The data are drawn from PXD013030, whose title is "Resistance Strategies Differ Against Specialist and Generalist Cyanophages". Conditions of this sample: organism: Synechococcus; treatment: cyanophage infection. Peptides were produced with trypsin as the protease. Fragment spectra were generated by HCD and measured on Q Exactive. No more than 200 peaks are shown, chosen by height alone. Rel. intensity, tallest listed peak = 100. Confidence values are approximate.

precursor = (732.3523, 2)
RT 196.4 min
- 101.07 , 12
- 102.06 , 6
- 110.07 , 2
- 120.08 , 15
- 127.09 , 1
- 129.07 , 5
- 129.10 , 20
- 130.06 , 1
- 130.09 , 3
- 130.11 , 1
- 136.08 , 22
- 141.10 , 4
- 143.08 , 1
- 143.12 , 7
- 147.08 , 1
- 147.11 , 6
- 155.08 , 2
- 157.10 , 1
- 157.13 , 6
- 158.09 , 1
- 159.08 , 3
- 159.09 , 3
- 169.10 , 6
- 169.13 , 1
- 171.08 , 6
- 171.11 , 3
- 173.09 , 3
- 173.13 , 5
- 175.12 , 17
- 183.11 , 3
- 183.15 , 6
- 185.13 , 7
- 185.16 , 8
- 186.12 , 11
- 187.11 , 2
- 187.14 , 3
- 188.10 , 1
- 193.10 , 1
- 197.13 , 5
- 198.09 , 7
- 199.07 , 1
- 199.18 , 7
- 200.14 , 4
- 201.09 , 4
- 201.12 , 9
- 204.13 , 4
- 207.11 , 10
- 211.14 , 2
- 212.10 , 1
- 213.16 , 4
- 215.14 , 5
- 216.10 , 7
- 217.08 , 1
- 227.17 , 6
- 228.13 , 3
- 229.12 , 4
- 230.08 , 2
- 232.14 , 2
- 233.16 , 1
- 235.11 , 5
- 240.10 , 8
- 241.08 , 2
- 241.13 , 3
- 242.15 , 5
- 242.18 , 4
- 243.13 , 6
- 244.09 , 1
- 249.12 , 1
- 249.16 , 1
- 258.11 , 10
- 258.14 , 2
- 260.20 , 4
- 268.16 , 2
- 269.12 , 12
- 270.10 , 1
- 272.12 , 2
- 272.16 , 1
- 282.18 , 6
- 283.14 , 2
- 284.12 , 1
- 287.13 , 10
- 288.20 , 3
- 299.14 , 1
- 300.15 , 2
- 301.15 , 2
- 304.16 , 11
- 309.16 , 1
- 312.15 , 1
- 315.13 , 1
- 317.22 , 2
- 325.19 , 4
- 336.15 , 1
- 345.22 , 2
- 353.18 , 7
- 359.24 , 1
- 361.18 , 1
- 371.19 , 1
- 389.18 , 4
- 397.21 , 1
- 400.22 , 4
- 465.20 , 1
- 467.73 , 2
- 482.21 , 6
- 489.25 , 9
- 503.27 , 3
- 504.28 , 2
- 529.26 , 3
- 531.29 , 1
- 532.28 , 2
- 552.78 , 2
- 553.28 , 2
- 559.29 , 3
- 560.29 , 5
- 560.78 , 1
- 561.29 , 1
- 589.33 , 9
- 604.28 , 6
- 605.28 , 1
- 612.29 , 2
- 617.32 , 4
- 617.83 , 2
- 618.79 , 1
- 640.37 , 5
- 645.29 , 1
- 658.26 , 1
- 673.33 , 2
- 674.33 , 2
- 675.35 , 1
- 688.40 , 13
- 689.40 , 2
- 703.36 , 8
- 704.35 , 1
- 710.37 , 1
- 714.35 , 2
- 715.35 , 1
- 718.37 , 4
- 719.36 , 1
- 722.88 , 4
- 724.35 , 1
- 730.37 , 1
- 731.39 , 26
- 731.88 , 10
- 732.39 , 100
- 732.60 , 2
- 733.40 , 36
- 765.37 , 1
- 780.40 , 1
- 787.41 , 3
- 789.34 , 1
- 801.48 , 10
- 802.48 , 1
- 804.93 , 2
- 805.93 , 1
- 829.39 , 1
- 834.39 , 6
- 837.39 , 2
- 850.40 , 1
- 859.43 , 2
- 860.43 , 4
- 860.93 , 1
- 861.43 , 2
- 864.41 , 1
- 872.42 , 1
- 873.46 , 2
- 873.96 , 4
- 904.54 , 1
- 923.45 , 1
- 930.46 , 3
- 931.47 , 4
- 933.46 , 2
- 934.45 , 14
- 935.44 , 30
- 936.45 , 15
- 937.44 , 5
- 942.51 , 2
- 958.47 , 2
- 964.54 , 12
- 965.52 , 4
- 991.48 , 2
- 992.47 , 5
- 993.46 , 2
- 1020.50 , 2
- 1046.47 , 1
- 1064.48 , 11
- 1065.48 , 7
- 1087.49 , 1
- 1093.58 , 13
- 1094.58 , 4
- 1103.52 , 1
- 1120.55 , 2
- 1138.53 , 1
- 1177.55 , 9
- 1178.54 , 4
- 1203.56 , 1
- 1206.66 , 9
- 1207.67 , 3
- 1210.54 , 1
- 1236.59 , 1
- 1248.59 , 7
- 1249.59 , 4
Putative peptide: (+57.02)-ASALETMVDGAWR (85%)
PTMs: carbamidomethylation on the N-terminus
Molecular formula: C62H98N18O21S
Calculated mass: 1462.6875 Da
Error: +1.8 ppm
Explained intensity: 22%
Backbone bonds with an ion: 10 of 12
Residues the ladder does not order: G10-W12
Annotated peaks: y1 (175.12), y4 (489.25), y5 (604.28), y6 (703.36), y7 (834.39), y8 (935.44), y9 (1064.48), y10 (1177.55), y11 (1248.59), b1 (129.07), b2 (216.10), b3 (287.13), b4 (400.22), b5 (529.26), y1-NH3 (158.09), y9-H2O (1046.47), b2-H2O (198.09), b3-H2O (269.12), b6-H2O (612.29), a1 (101.07), a2 (188.10), DGA internal (244.09), VDG internal (272.12), SAL internal (272.16), Imm-E (102.06), Imm-W (159.09), y6 iso1 (704.35), y8 iso1 (936.45), y8 iso2 (937.44), y9 iso1 (1065.48), y11 iso1 (1249.59)